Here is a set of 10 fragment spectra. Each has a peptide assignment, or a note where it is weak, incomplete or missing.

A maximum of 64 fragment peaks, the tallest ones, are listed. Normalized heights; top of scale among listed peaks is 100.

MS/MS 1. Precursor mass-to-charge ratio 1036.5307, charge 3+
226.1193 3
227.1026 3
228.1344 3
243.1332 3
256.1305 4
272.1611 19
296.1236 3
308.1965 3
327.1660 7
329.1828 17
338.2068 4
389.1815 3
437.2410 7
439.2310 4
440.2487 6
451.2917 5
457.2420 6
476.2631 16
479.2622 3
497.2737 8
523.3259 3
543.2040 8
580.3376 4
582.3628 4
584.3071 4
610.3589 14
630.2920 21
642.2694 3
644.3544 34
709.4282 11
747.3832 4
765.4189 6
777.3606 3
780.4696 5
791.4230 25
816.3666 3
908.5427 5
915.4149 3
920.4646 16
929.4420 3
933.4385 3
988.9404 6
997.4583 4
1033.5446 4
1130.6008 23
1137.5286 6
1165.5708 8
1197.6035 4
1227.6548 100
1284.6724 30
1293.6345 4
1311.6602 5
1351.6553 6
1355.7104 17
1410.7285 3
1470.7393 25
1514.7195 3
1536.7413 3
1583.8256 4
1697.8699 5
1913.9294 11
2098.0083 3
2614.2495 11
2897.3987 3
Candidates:
1) SPAALGIVAQSSN(+0.98)GGVNIDAGPPIEFPAPFGR [high, 95%]
2) SPAALGIVAQ(+0.98)SSNGGVNIDAGPPIEFPAPFGR [very low, 5%]
Positional isomers that this scan does not fully resolve.
Mods: deamidation on N13; Elemental formula: C139H215N37O44; Monoisotopic mass: 3106.5724 Da; Error: -0.7 ppm; Bond coverage: 21 of 31
Annotation for the first candidate: [(226.1193, "AGP internal"), (228.1344, "a3"), (243.1332, "IE internal"), (256.1305, "b3"), (308.1965, "PPI internal"), (327.1660, "b4"), (437.2410, "PPIE internal"), (440.2487, "b5"), (476.2631, "y4"), (479.2622, "b6-H2O"), (497.2737, "b6"), (523.3259, "PAALGI internal"), (582.3628, "a7"), (584.3071, "PPIEF internal"), (610.3589, "b7"), (644.3544, "y6"), (709.4282, "b8"), (780.4696, "b9"), (791.4230, "y7"), (920.4646, "y8"), (1033.5446, "y9"), (1130.6008, "y10"), (1197.6035, "b13"), (1227.6548, "y11"), (1284.6724, "y12"), (1293.6345, "b15-H2O"), (1311.6602, "b15"), (1355.7104, "y13"), (1410.7285, "b16"), (1470.7393, "y14"), (1583.8256, "y15"), (1697.8699, "y16")]

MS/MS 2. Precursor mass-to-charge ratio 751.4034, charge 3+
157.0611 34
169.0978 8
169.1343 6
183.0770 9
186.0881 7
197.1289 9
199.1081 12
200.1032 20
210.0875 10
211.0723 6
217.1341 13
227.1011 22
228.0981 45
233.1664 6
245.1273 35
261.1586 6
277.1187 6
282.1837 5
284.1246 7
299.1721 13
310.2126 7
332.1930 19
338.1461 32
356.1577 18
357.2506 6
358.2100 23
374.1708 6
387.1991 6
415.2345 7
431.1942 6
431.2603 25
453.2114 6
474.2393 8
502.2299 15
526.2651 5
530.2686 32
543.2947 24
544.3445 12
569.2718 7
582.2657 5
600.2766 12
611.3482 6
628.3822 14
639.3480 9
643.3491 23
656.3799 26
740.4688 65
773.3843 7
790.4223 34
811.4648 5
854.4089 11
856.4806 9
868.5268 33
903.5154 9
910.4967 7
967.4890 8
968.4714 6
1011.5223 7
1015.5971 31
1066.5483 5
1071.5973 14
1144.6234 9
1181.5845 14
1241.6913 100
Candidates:
1) PVWGEIDGLVDPALFIGNSPR [high, 90%]
Mods: none; Elemental formula: C104H158N26O30; Monoisotopic mass: 2251.1637 Da; Error: +10.9 ppm; Bond coverage: 9 of 20; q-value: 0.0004
Annotation: [(169.1343, "a2"), (197.1289, "b2"), (387.1991, "y7-NH3++"), (530.2686, "y5"), (569.2718, "b5"), (643.3491, "y6"), (790.4223, "y7"), (854.4089, "b8"), (967.4890, "b9"), (1066.5483, "b10"), (1071.5973, "y10"), (1181.5845, "b11")]

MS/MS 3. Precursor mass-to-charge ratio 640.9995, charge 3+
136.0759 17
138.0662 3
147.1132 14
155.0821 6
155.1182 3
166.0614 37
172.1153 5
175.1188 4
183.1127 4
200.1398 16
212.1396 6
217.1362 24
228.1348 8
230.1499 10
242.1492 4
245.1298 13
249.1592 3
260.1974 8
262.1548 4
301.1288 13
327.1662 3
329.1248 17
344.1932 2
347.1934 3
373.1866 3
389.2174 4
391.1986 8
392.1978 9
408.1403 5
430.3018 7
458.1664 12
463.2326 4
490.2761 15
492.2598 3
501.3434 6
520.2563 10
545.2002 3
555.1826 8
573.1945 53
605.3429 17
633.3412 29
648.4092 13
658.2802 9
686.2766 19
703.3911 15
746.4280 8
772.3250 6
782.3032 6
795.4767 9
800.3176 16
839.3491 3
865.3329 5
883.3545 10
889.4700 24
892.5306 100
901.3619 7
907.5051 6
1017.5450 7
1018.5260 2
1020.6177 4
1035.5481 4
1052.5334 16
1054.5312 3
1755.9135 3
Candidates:
1) (+27.99)-HYEDLNTKPFFAGLIK [high, 90%]
Mods: formylation on the N-terminus; Elemental formula: C91H133N21O25; Monoisotopic mass: 1919.9781 Da; Error: -0.8 ppm; Bond coverage: 14 of 15; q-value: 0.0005
Annotation: [(136.0759, "imm Y"), (138.0662, "a1"), (147.1132, "y1"), (166.0614, "b1"), (200.1398, "LN-CO internal"), (212.1396, "TK-H2O internal"), (228.1348, "LN internal"), (230.1499, "TK internal"), (242.1492, "AGL internal"), (245.1298, "PF internal"), (260.1974, "y2"), (301.1288, "a2"), (329.1248, "b2"), (344.1932, "NTK internal"), (389.2174, "FAGL internal"), (392.1978, "PFF internal"), (408.1403, "YED internal"), (430.3018, "y4"), (458.1664, "b3"), (463.2326, "PFFA internal"), (501.3434, "y5"), (520.2563, "PFFAG internal"), (545.2002, "a4"), (555.1826, "b4-H2O"), (573.1945, "b4"), (633.3412, "PFFAGL internal"), (648.4092, "y6"), (658.2802, "a5"), (686.2766, "b5"), (772.3250, "a6"), (782.3032, "b6-H2O"), (795.4767, "y7"), (800.3176, "b6"), (883.3545, "b7-H2O"), (892.5306, "y8"), (901.3619, "b7"), (1020.6177, "y9"), (1755.9135, "y15")]

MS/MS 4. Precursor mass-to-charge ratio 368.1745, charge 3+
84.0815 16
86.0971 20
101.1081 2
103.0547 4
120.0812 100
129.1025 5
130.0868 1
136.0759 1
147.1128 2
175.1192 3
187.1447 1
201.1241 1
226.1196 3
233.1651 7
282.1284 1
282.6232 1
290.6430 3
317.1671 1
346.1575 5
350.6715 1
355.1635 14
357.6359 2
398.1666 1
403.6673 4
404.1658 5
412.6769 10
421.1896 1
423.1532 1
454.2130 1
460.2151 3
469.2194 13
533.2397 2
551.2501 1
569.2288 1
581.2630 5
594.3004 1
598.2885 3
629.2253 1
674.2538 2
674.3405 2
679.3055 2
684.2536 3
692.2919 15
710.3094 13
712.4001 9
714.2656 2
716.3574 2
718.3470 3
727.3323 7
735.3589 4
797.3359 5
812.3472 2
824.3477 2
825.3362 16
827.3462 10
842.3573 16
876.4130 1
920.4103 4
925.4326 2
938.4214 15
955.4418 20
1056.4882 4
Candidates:
1) FLDENLVSK + a calcium ion in place of two protons (+37.947 Da) (site open) [high, 90%]
Annotation: [(84.0815, "imm K-NH3"), (86.0971, "imm L/I"), (101.1081, "imm K"), (120.0812, "imm F"), (129.1025, "y1-H2O"), (130.0868, "y1-NH3"), (147.1128, "y1"), (233.1651, "a2"), (355.1635, "y6-H2O++"), (412.6769, "y7-H2O++"), (469.2194, "y8-H2O++"), (710.3094, "y6-NH3"), (727.3323, "y6"), (824.3477, "y7-H2O"), (825.3362, "y7-NH3"), (842.3573, "y7"), (938.4214, "y8-NH3"), (955.4418, "y8")]

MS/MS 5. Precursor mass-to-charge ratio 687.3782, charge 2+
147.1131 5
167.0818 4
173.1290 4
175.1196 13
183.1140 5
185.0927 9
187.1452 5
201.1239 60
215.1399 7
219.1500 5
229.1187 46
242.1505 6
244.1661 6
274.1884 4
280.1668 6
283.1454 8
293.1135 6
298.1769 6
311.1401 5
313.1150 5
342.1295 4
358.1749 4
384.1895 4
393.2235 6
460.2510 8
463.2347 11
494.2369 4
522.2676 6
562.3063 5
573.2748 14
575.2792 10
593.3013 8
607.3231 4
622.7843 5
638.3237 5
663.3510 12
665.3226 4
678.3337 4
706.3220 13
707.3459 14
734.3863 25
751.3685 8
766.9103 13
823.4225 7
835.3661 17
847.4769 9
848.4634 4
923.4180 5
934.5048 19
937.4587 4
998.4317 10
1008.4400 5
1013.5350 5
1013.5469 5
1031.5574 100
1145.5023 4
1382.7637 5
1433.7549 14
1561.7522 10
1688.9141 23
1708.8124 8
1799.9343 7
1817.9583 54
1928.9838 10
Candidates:
1) DILPSLATVGQMK with an M+1 precursor [very high, 99%]
Mods: none; Elemental formula: C60H105N15O19S; Monoisotopic mass: 1371.7432 Da; Bond coverage: 9 of 12; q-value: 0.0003
Annotation: [(147.1131, "y1"), (167.0818, "PS-H2O internal"), (185.0927, "PS internal"), (201.1239, "a2"), (229.1187, "b2"), (280.1668, "LPS-H2O internal"), (298.1769, "LPS internal"), (463.2347, "y4"), (562.3063, "y5"), (663.3510, "y6"), (734.3863, "y7"), (847.4769, "y8"), (934.5048, "y9"), (1013.5469, "y10-H2O"), (1031.5574, "y10")]

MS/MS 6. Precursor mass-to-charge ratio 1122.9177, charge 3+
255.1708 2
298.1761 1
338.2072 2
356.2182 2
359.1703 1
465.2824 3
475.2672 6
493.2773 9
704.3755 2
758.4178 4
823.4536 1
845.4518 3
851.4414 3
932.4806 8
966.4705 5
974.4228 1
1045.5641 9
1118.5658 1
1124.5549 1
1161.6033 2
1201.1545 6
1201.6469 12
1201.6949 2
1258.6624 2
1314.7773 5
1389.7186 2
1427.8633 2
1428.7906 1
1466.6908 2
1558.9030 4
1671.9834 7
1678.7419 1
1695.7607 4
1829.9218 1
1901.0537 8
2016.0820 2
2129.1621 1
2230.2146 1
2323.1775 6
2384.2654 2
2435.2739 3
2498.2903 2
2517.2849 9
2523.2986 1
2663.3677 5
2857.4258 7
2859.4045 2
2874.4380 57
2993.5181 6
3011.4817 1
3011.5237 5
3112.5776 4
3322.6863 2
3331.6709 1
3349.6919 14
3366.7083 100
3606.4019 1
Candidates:
1) IITHPNFNGNTLDNDIMLIK(+57.02)LSSPATLNSR [very low, 15%]
2) IITHPNFNGNTLD(+57.02)NDIMLIKLSSPATLNSR [very low, 10%]
3) IITHPNFNGNTLDND(+57.02)IMLIKLSSPATLNSR [very low, 10%]
4) IITHPNFNGNTLDNDIM(+57.02)LIKLSSPATLNSR [very low, 5%]
Positional isomers that this scan does not fully resolve.
Annotation for the first candidate: [(359.1703, "y3-NH3"), (465.2824, "b4"), (758.4178, "y7"), (823.4536, "b7"), (845.4518, "y8"), (932.4806, "y9"), (1045.5641, "y10"), (1161.6033, "b20++"), (2435.2739, "b21")]

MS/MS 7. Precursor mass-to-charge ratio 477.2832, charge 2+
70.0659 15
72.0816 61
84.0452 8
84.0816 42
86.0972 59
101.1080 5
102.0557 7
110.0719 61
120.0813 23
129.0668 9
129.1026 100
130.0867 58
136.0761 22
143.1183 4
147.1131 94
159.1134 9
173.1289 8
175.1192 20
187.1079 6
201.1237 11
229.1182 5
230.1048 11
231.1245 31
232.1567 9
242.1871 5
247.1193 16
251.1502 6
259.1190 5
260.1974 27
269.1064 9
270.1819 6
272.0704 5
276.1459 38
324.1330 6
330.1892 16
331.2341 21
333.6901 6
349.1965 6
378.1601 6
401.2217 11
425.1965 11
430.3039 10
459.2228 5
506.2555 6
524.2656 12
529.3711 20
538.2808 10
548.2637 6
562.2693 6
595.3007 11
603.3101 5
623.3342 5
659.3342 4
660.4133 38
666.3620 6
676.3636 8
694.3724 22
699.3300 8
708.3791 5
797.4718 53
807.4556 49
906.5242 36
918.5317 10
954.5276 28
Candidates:
1) (+27.99)-KHMVVALK [high, 85%]
Mods: formylation on the N-terminus; Elemental formula: C43H76N12O10S; Monoisotopic mass: 952.5528 Da; Error: -1.0 ppm; Bond coverage: 7 of 7; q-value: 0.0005
Annotation: [(72.0816, "imm V"), (84.0816, "imm K-NH3"), (86.0972, "imm L/I"), (101.1080, "imm K"), (110.0719, "imm H"), (129.1026, "a1"), (130.0867, "y1-NH3"), (147.1131, "y1"), (242.1871, "y2-H2O"), (260.1974, "y2"), (269.1064, "HM internal"), (270.1819, "VVA internal"), (276.1459, "b2-H2O"), (331.2341, "y3"), (401.2217, "MVVA internal"), (425.1965, "b3"), (430.3039, "y4"), (506.2555, "b4-H2O"), (524.2656, "b4"), (529.3711, "y5"), (623.3342, "b5"), (660.4133, "y6"), (676.3636, "b6-H2O"), (694.3724, "b6"), (797.4718, "y7"), (807.4556, "b7")]

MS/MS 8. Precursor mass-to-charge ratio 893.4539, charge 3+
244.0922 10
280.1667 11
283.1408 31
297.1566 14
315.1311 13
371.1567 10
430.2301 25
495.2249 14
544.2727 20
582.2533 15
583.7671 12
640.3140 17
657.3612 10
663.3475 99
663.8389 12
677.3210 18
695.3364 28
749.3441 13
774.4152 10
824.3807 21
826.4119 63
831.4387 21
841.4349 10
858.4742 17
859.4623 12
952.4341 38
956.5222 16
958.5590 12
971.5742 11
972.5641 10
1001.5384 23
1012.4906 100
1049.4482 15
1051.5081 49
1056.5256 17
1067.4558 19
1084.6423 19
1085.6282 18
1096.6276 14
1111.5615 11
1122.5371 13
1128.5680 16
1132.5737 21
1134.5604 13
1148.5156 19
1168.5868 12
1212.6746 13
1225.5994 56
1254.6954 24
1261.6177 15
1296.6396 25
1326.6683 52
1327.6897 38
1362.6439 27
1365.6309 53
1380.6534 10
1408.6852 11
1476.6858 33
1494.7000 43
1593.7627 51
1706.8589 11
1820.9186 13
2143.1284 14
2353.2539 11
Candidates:
1) TGS(+79.97)PLGRPPLPAQPTGDWLINPADK [moderate, 75%]
2) T(+79.97)GSPLGRPPLPAQPTGDWLINPADK [very low, 15%]
Positional isomers that this scan does not fully resolve.
Annotation for the first candidate: [(430.2301, "y4"), (544.2727, "y5"), (657.3612, "y6"), (663.8389, "y12++"), (956.5222, "y8"), (1056.5256, "b10"), (1128.5680, "y10"), (1254.6954, "b13-H3PO4"), (1326.6683, "y12"), (2143.1284, "y20"), (2353.2539, "y22")]

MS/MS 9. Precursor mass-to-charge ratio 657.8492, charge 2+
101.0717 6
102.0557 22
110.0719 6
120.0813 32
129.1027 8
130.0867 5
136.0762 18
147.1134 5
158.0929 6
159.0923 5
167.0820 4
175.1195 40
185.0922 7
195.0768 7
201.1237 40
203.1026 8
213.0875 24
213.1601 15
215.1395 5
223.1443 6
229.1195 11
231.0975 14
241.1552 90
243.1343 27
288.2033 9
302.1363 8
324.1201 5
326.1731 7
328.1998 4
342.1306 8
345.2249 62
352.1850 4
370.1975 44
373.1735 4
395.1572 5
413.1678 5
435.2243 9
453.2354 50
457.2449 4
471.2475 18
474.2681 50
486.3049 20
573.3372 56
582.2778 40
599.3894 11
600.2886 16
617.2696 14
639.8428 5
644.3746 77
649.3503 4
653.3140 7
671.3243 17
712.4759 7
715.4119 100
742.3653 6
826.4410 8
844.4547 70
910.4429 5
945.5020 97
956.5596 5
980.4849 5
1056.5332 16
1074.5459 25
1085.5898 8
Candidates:
1) (+27.99)-VLETEAAVEGLR [high, 90%]
Mods: formylation on the N-terminus; Elemental formula: C56H95N15O21; Monoisotopic mass: 1313.6827 Da; Error: +0.9 ppm; Bond coverage: 10 of 11; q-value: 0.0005
Annotation: [(102.0557, "imm E"), (158.0929, "y1-NH3"), (175.1195, "y1"), (201.1237, "VE-CO internal"), (203.1026, "ET-CO internal"), (213.0875, "ET-H2O internal"), (213.1601, "a2"), (215.1395, "LE-CO internal"), (223.1443, "b2-H2O"), (229.1195, "VE internal"), (231.0975, "ET internal"), (241.1552, "b2"), (243.1343, "LE internal"), (288.2033, "y2"), (302.1363, "TEA internal"), (328.1998, "y3-NH3"), (345.2249, "y3"), (352.1850, "b3-H2O"), (370.1975, "b3"), (373.1735, "TEAA internal"), (453.2354, "b4-H2O"), (457.2449, "y4-NH3"), (471.2475, "b4"), (474.2681, "y4"), (573.3372, "y5"), (582.2778, "b5-H2O"), (600.2886, "b5"), (644.3746, "y6"), (653.3140, "b6-H2O"), (671.3243, "b6"), (715.4119, "y7"), (742.3653, "b7"), (826.4410, "y8-H2O"), (844.4547, "y8"), (945.5020, "y9"), (1056.5332, "y10-H2O"), (1074.5459, "y10")]

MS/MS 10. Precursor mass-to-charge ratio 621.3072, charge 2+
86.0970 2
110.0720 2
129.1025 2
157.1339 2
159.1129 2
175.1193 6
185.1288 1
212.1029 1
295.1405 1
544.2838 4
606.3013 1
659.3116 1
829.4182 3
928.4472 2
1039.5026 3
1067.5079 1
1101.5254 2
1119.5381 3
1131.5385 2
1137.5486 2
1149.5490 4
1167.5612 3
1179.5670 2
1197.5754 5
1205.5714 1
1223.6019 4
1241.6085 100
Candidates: no peptide assigned

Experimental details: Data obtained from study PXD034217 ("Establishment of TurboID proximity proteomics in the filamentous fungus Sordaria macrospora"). Sample: Sordaria macrospora. The study establishes TurboID-based proximity labeling (BioID) in the filamentous fungus Sordaria macrospora, using the STRIPAK complex interactor SCI1 as bait. Four biological replicates of a deletion strain complemented with SCI1-TurboID and four of a control strain expressing free TurboID were biotin-boosted, and biotinylated proteins were affinity-enriched and quantified label-free. Proteins were proteolysed with trypsin. The peptides were measured on Q Exactive HF. Where isotope peaks gave a fragment's charge, it was converted to its singly charged m/z.